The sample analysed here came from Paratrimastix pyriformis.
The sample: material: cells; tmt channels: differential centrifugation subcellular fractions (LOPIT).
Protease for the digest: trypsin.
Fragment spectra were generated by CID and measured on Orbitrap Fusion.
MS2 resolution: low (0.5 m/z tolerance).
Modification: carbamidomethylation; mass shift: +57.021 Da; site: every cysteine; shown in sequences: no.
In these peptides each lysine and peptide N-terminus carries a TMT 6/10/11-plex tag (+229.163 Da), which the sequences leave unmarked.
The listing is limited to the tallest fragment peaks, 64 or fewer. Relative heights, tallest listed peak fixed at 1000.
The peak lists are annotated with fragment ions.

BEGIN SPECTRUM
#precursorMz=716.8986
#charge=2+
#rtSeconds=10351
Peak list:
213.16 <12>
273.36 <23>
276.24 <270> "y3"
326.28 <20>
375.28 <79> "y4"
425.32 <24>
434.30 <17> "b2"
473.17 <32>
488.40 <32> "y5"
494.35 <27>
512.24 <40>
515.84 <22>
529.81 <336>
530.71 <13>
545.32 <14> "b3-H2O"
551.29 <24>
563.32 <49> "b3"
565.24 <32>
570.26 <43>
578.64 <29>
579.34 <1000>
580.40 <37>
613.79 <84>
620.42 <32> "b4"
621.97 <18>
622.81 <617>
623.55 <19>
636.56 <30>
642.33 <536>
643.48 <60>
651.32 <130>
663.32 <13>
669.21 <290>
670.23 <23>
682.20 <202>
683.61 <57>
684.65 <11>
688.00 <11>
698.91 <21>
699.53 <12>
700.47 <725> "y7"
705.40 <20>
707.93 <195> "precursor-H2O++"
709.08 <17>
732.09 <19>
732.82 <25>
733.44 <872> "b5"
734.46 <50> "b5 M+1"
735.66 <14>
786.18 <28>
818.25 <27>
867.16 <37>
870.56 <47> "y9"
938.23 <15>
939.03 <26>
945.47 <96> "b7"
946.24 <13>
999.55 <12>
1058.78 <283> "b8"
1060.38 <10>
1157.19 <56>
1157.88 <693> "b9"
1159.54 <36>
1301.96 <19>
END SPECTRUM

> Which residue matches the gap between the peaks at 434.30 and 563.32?
The separation is 129.02, consistent with glutamate (E) at residue mass 129.04.

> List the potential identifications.
GFEGLPDLVSGL (99%)

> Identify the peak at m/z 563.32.
m/z 563.32 = b3; the first 3 residues (GFE), charge 1+.

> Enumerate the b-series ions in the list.
b2, b3, b4, b5, b7, b8 and b9.

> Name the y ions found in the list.
y3, y4, y5, y7 and y9.